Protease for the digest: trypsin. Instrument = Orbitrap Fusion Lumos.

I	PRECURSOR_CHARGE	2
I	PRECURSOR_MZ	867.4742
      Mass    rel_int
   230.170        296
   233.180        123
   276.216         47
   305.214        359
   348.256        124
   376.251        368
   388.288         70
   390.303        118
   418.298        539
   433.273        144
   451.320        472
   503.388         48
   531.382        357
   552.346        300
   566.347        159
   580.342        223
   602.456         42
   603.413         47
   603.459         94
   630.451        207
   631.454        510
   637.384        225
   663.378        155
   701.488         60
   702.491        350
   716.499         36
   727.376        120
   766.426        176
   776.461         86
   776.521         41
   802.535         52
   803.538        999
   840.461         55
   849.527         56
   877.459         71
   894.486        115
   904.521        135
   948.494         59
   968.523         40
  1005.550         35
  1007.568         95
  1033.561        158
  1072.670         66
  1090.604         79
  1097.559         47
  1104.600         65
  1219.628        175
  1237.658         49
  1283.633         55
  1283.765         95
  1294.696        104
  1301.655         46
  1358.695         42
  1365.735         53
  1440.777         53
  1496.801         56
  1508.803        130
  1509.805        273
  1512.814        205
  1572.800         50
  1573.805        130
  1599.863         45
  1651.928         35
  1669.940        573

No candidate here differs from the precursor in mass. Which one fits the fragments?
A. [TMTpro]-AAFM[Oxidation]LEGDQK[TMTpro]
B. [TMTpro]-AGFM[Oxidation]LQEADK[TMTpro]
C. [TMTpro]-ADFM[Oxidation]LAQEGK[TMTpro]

B ([TMTpro]-AGFM[Oxidation]LQEADK[TMTpro]). Matched b and y ion counts: 4 for A, 15 for B and 6 for C.

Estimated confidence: near certain
Marked peaks: 305.214 tag ion, 348.256 a_1, 376.251 b_1, 433.273 b_2, 451.320 y_1, 552.346 a_3, 566.347 y_2, 580.342 b_3, 637.384 y_3, 663.378 b_4-CH4SO, 727.376 b_4, 766.426 y_4, 776.461 b_5-CH4SO, 840.461 b_5, 877.459 y_5-NH3, 894.486 y_5, 904.521 b_6-CH4SO, 968.523 b_6, 1007.568 y_6, 1033.561 b_7-CH4SO, 1090.604 y_7-CH4SO, 1097.559 b_7, 1104.600 b_8-CH4SO, 1219.628 b_9-CH4SO, 1283.633 b_9, 1294.696 y_9-CH4SO, 1358.695 y_9